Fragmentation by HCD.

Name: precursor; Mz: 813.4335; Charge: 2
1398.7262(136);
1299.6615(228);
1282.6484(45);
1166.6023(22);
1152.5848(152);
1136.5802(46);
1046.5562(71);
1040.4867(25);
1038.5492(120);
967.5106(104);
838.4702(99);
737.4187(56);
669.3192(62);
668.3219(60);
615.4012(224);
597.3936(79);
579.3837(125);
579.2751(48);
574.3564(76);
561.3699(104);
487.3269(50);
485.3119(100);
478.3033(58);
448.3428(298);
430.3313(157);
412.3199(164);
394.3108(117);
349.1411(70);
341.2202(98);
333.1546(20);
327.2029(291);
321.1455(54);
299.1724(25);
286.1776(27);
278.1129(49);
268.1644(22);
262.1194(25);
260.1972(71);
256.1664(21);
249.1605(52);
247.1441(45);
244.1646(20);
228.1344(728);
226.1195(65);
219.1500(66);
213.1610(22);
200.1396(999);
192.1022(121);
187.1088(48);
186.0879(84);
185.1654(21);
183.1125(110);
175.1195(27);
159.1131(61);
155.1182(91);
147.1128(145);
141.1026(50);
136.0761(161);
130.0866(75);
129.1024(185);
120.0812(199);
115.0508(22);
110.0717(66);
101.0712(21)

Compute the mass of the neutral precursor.
1624.852 Da; that is (m/z − 1.00728) times 2.

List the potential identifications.
NIVFNAETYSNLIK
Probability correct: 99%

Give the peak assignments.
m/z 120.08: immonium F
m/z 129.10: y1-18
m/z 130.09: y1-17
m/z 136.08: immonium Y
m/z 147.11: y1
m/z 185.17: int IV-28
m/z 186.09: int NA
m/z 200.14: a2
m/z 213.16: int IV
m/z 219.15: int VF-28
m/z 228.13: b2
m/z 247.14: int VF
m/z 260.20: y2
m/z 262.12: int FN
m/z 327.20: b3
m/z 333.15: int FNA
m/z 341.22: int NLI
m/z 487.33: y4
m/z 574.36: y5
m/z 737.42: y6
m/z 838.47: y7
m/z 967.51: y8
m/z 1038.55: y9
m/z 1152.58: y10
m/z 1299.66: y11
m/z 1398.73: y12

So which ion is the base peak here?
Identity of m/z 200.1396: a2 - the first 2 residues (NI), charge 1+, minus CO.

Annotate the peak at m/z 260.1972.
Identity of m/z 260.1972: y2 - the last 2 residues (IK), charge 1+.